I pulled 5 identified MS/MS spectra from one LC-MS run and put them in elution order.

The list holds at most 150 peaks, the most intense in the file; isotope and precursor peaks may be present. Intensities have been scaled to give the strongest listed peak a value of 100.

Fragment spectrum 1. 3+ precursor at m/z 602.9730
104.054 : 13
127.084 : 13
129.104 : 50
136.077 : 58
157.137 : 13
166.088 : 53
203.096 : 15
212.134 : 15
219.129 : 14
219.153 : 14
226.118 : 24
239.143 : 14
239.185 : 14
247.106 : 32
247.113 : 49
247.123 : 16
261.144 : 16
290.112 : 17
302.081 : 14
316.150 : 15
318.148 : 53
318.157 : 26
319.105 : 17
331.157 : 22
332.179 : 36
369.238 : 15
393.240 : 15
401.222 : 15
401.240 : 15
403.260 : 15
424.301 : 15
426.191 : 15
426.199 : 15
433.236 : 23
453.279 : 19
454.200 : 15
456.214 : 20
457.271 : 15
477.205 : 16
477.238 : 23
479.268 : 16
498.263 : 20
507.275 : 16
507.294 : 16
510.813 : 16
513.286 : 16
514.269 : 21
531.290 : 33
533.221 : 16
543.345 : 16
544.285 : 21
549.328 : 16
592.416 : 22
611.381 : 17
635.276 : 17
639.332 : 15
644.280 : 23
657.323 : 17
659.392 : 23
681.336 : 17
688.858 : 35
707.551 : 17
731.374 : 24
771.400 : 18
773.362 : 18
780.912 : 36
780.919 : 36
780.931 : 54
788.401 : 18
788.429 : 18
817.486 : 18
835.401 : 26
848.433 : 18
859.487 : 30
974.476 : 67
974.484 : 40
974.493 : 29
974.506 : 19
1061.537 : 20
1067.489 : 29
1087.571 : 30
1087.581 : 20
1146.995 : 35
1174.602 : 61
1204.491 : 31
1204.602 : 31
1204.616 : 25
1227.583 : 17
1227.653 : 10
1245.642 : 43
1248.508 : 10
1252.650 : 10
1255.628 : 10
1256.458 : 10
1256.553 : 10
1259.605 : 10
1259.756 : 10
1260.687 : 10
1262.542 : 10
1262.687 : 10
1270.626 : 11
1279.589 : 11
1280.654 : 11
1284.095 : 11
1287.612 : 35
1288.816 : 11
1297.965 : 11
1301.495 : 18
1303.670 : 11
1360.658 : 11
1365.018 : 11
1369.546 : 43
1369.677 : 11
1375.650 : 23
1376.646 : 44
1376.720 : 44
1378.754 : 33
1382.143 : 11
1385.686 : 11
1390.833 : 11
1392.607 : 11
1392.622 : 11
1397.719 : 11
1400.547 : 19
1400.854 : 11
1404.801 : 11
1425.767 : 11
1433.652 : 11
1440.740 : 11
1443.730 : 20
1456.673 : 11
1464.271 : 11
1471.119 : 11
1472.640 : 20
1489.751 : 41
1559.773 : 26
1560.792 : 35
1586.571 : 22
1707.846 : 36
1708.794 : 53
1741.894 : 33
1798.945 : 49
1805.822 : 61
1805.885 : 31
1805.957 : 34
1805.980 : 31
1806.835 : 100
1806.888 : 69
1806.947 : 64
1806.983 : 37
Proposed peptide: VM[Oxidation]ALMASLDAEKAQGQK
Chance of being right: 0.99
Modified residues: oxidation on M2
Intensity explained: 19%
Bond coverage: 11 of 16
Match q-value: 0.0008
Peaks accounted for: imm M = 104.054; y1-H2O = 129.104; b2 = 247.113; int SLD = 316.150; b3 = 318.148; y5-NH3 = 514.269; y5 = 531.290; y10(2+) = 544.285; y6 = 659.392; y13(2+) = 688.858; y7-NH3 = 771.400; y15(2+) = 780.912; y7 = 788.429; y9 = 974.493; y10 = 1087.571; y11 = 1174.602; y12-H2O = 1227.653; y12 = 1245.642; b12-NH3 = 1259.605; y14 = 1489.751; y15 = 1560.792; y16 = 1707.846

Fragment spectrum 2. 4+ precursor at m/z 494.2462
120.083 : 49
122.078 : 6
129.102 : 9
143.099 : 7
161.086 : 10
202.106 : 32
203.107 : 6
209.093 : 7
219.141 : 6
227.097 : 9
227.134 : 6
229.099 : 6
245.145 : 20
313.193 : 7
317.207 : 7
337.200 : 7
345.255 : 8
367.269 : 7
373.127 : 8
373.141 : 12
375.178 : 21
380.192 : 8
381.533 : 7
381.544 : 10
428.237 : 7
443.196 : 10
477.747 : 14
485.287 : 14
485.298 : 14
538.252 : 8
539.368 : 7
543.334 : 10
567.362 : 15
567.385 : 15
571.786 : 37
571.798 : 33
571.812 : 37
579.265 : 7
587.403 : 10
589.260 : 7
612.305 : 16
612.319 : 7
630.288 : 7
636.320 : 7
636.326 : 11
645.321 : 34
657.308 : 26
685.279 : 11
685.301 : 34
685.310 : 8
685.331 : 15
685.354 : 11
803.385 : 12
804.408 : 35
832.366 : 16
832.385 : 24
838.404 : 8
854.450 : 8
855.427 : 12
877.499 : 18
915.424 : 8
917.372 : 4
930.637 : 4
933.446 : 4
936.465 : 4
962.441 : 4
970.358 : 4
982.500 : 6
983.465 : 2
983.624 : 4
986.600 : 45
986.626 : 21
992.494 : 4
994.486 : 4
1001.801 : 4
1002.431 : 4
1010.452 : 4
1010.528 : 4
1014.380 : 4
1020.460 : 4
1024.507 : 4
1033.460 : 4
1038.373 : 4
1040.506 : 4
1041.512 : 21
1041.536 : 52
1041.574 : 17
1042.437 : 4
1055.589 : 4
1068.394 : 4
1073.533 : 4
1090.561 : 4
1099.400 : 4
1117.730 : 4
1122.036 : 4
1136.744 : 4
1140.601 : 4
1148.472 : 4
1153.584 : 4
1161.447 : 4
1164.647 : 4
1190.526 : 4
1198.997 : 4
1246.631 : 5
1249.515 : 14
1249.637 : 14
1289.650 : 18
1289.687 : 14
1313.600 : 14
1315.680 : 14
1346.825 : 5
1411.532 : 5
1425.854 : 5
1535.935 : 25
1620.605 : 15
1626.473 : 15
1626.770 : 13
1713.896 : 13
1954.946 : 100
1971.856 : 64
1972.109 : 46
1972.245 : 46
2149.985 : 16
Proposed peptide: SMRYFFTSVSRPGRGEP
Chance of being right: 0.90
Modified residues: none
Intensity explained: 21%
Bond coverage: 8 of 16
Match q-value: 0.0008
Peaks accounted for: imm F = 120.083; y2-H2O = 227.097; b3 = 375.178; y11(3+) = 381.533; y9(2+) = 477.747; b4 = 538.252; y11(2+) = 571.798; y6 = 612.305; y12-H2O(2+) = 636.326; y12(2+) = 645.321; b5 = 685.310; b6 = 832.385; y8-NH3 = 838.404; y8 = 855.427; b7-H2O = 915.424; b8-H2O = 1002.431; b8 = 1020.460; y10-NH3 = 1024.507; y10 = 1041.536; y12 = 1289.650

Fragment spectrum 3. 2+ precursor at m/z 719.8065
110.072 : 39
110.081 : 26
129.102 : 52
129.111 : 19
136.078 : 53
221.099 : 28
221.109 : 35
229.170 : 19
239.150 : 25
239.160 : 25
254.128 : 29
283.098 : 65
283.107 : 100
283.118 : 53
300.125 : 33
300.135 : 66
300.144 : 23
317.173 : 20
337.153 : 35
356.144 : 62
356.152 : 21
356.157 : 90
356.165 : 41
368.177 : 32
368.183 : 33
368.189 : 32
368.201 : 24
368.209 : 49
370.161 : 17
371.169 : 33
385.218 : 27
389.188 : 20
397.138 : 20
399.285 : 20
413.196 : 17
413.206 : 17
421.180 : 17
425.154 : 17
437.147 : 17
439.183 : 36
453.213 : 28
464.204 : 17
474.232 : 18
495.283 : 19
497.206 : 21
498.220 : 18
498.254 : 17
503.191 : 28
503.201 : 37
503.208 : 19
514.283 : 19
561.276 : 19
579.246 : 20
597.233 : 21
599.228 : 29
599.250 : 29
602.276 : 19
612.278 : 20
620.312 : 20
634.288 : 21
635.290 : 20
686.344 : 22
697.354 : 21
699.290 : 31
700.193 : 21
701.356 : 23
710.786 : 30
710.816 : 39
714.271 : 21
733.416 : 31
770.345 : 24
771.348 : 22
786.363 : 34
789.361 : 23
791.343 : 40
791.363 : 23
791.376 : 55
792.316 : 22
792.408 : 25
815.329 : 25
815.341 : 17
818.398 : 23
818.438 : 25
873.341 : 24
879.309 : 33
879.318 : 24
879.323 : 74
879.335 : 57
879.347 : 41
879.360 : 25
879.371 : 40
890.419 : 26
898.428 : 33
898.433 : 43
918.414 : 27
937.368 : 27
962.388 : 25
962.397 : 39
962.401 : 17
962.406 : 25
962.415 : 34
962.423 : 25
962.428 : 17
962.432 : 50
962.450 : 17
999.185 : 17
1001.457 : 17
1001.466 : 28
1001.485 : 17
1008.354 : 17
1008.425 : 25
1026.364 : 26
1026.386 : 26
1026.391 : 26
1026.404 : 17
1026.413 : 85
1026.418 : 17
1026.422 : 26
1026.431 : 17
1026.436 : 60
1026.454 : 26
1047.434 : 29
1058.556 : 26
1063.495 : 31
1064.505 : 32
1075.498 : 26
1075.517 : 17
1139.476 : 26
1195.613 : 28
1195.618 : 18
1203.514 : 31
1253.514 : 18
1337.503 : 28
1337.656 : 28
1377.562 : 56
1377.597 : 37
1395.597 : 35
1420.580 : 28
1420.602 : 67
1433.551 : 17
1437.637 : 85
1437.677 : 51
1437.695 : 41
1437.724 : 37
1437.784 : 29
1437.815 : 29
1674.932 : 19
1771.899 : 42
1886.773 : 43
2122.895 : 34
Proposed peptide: QGNIFSCSVM[Oxidation]HEA
Chance of being right: 0.99
Modified residues: oxidation on M10
Intensity explained: 13%
Bond coverage: 7 of 12
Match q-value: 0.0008
Peaks accounted for: imm H = 110.072; b3-NH3 = 283.107; b3 = 300.135; y3 = 356.157; y4 = 503.191; prec-H2O(2+) = 710.816; y7 = 792.316; y8-CH4SO = 815.341; y8 = 879.335; b9-H2O = 918.414; y9-CH4SO = 962.406; y9 = 1026.391; y10 = 1139.476; b11-NH3 = 1203.514; y11 = 1253.514

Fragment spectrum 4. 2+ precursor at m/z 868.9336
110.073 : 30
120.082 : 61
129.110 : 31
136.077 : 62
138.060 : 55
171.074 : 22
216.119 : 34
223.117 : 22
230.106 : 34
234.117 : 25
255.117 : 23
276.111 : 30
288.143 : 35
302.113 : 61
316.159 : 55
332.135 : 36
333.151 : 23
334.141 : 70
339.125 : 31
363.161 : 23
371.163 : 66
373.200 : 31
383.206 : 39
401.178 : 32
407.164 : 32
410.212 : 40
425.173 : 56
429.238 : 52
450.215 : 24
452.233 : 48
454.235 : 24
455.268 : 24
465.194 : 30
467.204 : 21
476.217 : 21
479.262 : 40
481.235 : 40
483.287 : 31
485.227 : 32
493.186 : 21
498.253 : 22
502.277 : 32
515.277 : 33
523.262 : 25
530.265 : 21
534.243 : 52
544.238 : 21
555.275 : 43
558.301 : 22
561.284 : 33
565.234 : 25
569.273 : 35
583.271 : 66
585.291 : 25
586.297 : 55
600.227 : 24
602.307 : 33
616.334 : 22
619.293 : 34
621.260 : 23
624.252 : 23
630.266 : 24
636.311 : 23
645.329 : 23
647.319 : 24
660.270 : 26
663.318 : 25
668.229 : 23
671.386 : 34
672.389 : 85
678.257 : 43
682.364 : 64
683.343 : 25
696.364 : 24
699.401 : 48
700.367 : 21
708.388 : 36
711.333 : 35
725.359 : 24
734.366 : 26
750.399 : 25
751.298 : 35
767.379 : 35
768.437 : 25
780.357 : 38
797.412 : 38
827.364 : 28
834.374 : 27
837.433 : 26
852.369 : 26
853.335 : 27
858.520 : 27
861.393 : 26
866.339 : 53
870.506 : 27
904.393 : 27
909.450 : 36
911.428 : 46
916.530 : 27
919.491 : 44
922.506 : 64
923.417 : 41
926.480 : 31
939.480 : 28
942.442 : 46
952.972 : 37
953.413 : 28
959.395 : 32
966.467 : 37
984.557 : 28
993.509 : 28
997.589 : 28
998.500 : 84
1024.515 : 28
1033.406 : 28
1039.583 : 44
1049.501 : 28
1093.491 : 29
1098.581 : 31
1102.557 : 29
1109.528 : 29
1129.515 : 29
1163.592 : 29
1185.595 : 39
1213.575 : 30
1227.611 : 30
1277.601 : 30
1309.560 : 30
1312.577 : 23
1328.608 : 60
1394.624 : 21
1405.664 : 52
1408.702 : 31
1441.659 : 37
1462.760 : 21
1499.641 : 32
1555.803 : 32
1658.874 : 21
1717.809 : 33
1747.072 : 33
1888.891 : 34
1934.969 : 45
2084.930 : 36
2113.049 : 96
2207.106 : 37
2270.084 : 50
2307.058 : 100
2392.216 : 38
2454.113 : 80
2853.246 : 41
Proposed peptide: STYSLSSTLTLSKADY
Chance of being right: 0.90
Modified residues: none
Intensity explained: 8%
Bond coverage: 7 of 15
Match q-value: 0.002
Peaks accounted for: imm Y = 136.077; b2-H2O = 171.074; b3-H2O = 334.141; y5 = 583.271; y6 = 696.364; y7 = 797.412; b8 = 827.364; y9-H2O = 993.509; y10 = 1098.581; y11 = 1185.595; b15 = 1555.803

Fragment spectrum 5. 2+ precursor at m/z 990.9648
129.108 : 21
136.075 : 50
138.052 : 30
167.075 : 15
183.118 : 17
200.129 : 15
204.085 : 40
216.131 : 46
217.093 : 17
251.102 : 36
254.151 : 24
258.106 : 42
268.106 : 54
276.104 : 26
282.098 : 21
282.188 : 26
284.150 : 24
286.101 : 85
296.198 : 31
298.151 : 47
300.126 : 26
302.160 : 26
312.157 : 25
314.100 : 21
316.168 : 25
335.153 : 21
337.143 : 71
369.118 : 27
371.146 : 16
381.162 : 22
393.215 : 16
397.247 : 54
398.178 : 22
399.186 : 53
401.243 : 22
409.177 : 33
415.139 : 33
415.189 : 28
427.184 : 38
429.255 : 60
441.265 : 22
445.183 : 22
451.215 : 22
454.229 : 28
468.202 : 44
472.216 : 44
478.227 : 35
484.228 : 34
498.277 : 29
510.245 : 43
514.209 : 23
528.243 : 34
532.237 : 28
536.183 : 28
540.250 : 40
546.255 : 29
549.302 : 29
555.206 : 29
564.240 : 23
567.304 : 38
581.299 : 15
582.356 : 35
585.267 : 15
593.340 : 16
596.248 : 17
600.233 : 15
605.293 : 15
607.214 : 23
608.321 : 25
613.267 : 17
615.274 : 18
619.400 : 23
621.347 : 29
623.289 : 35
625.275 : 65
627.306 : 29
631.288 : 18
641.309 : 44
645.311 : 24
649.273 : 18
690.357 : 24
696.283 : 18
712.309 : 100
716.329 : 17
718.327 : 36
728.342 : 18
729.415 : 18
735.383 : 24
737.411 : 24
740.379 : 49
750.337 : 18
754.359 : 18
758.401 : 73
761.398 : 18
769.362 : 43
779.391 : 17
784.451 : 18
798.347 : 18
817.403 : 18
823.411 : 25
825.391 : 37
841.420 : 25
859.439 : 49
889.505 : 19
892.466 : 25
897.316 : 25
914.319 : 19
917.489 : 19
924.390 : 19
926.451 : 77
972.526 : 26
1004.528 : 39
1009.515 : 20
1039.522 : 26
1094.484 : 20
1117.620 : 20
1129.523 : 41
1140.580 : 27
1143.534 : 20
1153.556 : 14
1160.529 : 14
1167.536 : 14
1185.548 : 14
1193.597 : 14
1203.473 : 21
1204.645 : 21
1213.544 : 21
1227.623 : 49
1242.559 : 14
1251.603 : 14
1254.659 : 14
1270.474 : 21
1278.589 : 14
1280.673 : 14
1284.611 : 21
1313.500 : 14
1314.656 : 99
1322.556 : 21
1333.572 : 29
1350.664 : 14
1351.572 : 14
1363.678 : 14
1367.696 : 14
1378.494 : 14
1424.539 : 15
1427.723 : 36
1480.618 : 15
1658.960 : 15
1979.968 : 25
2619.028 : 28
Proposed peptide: DSTYSLSSTLTLSKADYE
Chance of being right: 0.99
Modified residues: none
Intensity explained: 17%
Bond coverage: 9 of 17
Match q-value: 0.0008
Peaks accounted for: imm Y = 136.075; b3-H2O = 286.101; y11-H2O(2+) = 605.293; y5 = 625.275; b6-H2O = 649.273; y6 = 712.309; y7 = 825.391; b9-H2O = 924.390; y8 = 926.451; y9 = 1039.522; y10 = 1140.580; y11 = 1227.623; b12-H2O = 1251.603; y12 = 1314.656; y13 = 1427.723

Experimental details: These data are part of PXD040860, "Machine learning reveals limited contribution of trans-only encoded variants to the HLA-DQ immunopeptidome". Source organism: Homo sapiens. Was there a digestion step? No, the peptides were measured without protease treatment. What were the spectra measured on? TripleTOF 5600.